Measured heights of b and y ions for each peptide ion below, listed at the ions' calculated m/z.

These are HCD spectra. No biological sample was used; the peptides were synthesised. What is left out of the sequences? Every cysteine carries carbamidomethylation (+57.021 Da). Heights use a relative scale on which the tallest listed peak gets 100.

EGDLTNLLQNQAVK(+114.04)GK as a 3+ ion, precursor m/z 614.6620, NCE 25
147.113	2	y1
187.071	3	b2
204.134	27	y2
273.174	2	y4++
302.098	9	b3
308.692	2	y5++
372.722	3	y6++
415.182	2	b4
429.743	13	y7++
446.272	34	y3
493.773	22	y8++
516.230	5	b5
545.341	42	y4
550.315	43	y9++
606.857	26	y10++
616.378	60	y5
630.273	9	b6
663.878	65	y11++
714.402	100	y12++
743.357	19	b7
770.944	19	y13++
819.926	4	b14++
828.457	38	y14++
856.441	8	b8
856.968	8	y15++
858.479	41	y7
984.500	5	b9
986.538	27	y8
1099.622	8	y9

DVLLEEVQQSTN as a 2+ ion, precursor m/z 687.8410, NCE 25
133.061	84	y1
215.103	52	b2
234.108	48	y2
321.140	22	y3
328.187	100	b3
441.271	45	b4
449.199	29	y4
570.313	31	b5
577.258	38	y5
676.326	17	y6
699.356	53	b6
798.424	46	b7
805.369	13	y7
926.483	13	b8
934.411	16	y8
1047.495	9	y9
1054.542	16	b9
1141.573	8	b10
1160.579	3	y10

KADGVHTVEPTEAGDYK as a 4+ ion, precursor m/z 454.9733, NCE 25
147.113	11	y1
241.616	1	y4++
277.134	10	y5++
304.661	3	b6++
310.176	55	y2
313.163	2	b9+++
315.166	2	b3
355.185	4	b7++
372.188	1	b4
379.196	5	b11+++
404.719	18	b8++
425.203	4	y3
440.706	2	y8++
469.241	100	b9++
471.256	5	b5
482.225	41	y4
517.767	13	b10++
553.262	61	y5
557.593	4	b16+++
568.291	19	b11++
608.315	3	b6
632.812	18	b12++
682.304	34	y6
709.363	1	b7
783.352	3	y7
808.431	6	b8
809.373	1	y15++
937.474	12	b9

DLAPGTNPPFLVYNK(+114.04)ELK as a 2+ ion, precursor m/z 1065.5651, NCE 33
147.113	5	y1
229.118	30	b2
260.197	10	y2
300.155	9	b3
389.239	4	y3
397.208	2	b4
631.377	12	y4
669.320	5	b7
682.882	8	y10++
731.409	79	y11++
745.420	19	y5
788.430	2	y12++
908.484	47	y6
915.991	31	y15++
951.510	5	y16++
1007.552	25	y7
1120.636	16	y8
1267.704	10	y9
1364.757	41	y10
1461.810	100	y11
1575.853	8	y12
1733.922	3	y14
1830.975	3	y15

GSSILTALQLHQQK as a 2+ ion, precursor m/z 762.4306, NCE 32
147.113	24	y1
345.177	19	b4
403.230	8	y3
533.804	14	y9++
540.289	51	y4
590.346	17	y10++
653.373	30	y5
781.432	19	y6
894.516	39	y7
965.553	51	y8
1066.600	100	y9
1179.684	56	y10

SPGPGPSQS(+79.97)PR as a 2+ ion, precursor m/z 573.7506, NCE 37
175.119	10	y1
185.092	23	b2
242.114	13	b3
272.172	100	y2
339.166	3	b4
376.160	10	y6++
396.188	3	b5
439.170	3	y3
453.197	24	y8++
530.235	7	y10++
751.313	14	y6
905.388	7	y8
962.409	11	y9

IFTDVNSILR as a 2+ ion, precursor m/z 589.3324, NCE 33
175.119	4	y1
261.160	21	b2
288.203	2	y2
362.207	2	b3
401.287	2	y3
477.234	2	b4
488.319	6	y4
532.790	2	y9++
602.362	20	y5
701.430	19	y6
816.457	27	y7
917.505	100	y8
1064.573	21	y9

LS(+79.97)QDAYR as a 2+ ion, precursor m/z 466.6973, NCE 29
175.119	26	y1
281.090	11	b2
326.656	2	y5++
338.182	29	y2
409.219	81	y3
524.246	100	y4
652.305	46	y5
819.303	25	y6

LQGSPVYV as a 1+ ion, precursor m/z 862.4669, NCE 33
242.150	54	b2
281.150	100	y2
299.171	22	b3
380.218	4	y3
386.203	19	b4
477.271	77	y4
483.256	6	b5
564.303	14	y5
582.325	11	b6
745.388	3	b7
749.383	2	y7

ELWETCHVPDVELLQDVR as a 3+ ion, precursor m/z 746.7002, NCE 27
175.119	16	y1
243.134	25	b2
274.187	28	y2
315.682	6	y5++
372.224	3	y6++
389.214	19	y3
429.213	6	b3
517.273	66	y4
592.320	34	y10++
630.357	78	y5
683.808	6	b11++
743.441	56	y6
748.330	16	b12++
790.398	16	y13++
840.922	28	y14++
872.484	44	y7
905.444	34	y15++
971.552	12	y8
998.483	97	y16++
1055.462	19	b8
1086.579	12	y9
1183.632	100	y10
1282.700	6	y11
1366.610	6	b11

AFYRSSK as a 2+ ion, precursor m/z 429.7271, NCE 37
147.113	27	y1
219.113	8	b2
234.145	10	y2
394.208	18	y6++
477.278	16	y4
640.341	100	y5
712.341	7	b6
787.410	33	y6